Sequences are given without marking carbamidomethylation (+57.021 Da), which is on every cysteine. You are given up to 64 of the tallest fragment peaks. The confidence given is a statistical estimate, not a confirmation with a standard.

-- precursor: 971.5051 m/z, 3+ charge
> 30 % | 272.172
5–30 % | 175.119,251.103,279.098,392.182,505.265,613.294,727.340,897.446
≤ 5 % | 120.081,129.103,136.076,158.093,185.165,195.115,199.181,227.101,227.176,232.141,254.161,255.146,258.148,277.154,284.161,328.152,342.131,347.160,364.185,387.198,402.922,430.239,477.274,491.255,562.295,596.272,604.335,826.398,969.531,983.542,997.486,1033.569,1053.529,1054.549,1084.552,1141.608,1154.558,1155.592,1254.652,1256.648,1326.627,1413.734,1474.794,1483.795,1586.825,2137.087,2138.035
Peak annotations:
* 175.119 = y1 +R
* 272.172 = y2 +P
* 387.198 = y3 +D
* 613.294 = y5 +PE
* 727.340 = y6 +N
* 826.398 = y7 +V
* 897.446 = y8 +A
* 1053.529 = y10 +GV
* 1326.627 = y13 +GDT
* 2137.087 = y20
* 279.098 = b2 +DY
* 392.182 = b3 +L
* 505.265 = b4 +I
* 604.335 = b5 +V
* 1033.569 = b9
* 158.093 = y1-NH3
* 254.161 = y2-H2O
* 255.146 = y2-NH3
* 596.272 = y5-NH3
* 1141.608 = b22-H2O^2
* 1254.652 = b24-H2O^2
* 251.103 = a2
* 364.185 = a3
* 477.274 = a4
* 199.181 = internal LI-CO
* 227.101 = internal PE
* 227.176 = internal LI
* 277.154 = internal YL
* 328.152 = internal PET
* 342.131 = internal PED
* 430.239 = internal ATTR
* 136.076 = immonium Y
Peptide matches:
#1 DYLIVATTRPETLLGDTGVAVNPEDPR - 0.99
PTMs: none
Theoretical neutral mass: 2911.4927 Da
Error: +0.3 ppm
Cleavages seen: 15 of 26
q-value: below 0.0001
Protein match: Valine--tRNA ligase (valS, B4F2M9)
Protein positions: 226-252
Precursor neutral mass: 2911.493 Da
Order not fixed by the main ion series: D1-Y2, A6-T7, T8-R9, P10-L14, G15-T17, G18-V19, P23-E24

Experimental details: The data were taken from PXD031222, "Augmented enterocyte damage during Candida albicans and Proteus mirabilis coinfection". Species listed for the study: Candida albicans and Proteus mirabilis HI4320. enzyme=trypsin. Data were collected on Q Exactive HF.